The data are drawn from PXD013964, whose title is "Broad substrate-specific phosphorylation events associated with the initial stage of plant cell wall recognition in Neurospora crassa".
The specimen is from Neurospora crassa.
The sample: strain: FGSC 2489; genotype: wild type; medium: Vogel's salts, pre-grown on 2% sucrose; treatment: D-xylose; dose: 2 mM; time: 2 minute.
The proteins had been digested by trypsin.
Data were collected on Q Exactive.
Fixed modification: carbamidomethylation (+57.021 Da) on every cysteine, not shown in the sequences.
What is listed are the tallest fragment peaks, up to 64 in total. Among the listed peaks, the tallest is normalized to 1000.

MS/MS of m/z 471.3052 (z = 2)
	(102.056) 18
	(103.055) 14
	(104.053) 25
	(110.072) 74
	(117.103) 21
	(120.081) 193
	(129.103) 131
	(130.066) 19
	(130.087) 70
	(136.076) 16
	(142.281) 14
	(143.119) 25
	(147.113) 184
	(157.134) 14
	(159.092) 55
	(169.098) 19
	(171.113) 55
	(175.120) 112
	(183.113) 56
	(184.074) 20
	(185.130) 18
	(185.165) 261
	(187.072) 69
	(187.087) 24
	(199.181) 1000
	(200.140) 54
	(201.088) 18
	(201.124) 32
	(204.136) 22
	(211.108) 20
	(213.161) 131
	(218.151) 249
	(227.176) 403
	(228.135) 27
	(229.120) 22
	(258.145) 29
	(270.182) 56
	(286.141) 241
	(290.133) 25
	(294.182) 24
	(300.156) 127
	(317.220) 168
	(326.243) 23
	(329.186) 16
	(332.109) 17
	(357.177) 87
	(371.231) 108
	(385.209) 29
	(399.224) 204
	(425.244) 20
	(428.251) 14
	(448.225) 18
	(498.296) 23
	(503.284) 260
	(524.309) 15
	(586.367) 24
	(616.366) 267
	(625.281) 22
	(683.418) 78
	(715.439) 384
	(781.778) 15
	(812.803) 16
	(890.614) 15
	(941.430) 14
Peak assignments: 147.113: y1, 218.151: y2, 317.220: y3, 503.284: y5, 616.366: y6, 715.439: y7, 227.176: b2, 326.243: b3, 129.103: y1-18, 130.087: y1-17, 200.140: y2-18, 201.124: y2-17, 428.251: y4-18, 199.181: a2, 143.119: internal-IG-28, 171.113: internal-IG, 185.165: internal-IV-28, 187.072: internal-GE, 211.108: internal-EV-18, 213.161: internal-IV, 229.120: internal-EV, 270.182: internal-VIG, 286.141: internal-GEV, 300.156: internal-IGE, 357.177: internal-GEVA, 399.224: internal-VIGE, 102.056: Imm-E
Best hit: LIVIGEVAK
Reliability: confident, 99%
Other candidates: none found
Error: +0.1 ppm
Share of listed intensity explained: 78%
Cleavages seen: 6 of 8
Protein match: Nitrite reductase [NAD(P)H] (nit-6, P38681)
Residues: 657-665
Organism: Neurospora crassa
Precursor neutral mass: 940.596 Da
Residues the ladder does not order: G5-E6